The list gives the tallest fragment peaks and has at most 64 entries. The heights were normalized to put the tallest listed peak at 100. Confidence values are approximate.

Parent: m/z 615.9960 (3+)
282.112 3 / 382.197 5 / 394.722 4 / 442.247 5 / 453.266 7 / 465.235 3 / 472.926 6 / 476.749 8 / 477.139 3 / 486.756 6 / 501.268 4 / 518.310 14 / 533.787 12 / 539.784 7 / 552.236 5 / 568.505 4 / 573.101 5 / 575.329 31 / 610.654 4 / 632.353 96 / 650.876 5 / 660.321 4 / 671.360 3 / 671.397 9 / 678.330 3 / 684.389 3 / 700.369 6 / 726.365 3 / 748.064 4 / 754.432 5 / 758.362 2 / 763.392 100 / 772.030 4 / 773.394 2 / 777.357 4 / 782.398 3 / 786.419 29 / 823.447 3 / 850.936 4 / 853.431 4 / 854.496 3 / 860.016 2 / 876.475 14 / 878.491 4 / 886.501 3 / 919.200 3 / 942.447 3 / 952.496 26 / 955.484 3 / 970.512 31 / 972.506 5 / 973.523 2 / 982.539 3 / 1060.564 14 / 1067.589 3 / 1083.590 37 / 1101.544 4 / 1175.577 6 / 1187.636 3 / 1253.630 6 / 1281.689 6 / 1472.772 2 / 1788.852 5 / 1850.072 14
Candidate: LEIK(hib)TDPSIMGGMIVR
Chance of being right: 0.30
Assigned peaks: 382.197: y7²⁺ | 442.247: b7²⁺ | 476.749: b8-H2O²⁺ | 518.310: y4 | 533.787: b9-NH3²⁺ | 575.329: y5 | 632.353: y6 | 671.397: b5 | 763.392: y7 | 786.419: b6 | 876.475: y8 | 952.496: b8-H2O | 970.512: b8 | 1060.564: y10 | 1083.590: b9 | 1175.577: y11 | 1253.630: b11-H2O | 1472.772: y13-H2O

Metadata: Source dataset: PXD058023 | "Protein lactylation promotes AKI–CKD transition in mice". Derived from Mus musculus. Conditions of this sample: material: kidney. Digest: trypsin. Spectra from timsTOF Pro. Processing: isotope clusters collapsed and converted to charge 1; other peaks left as measured.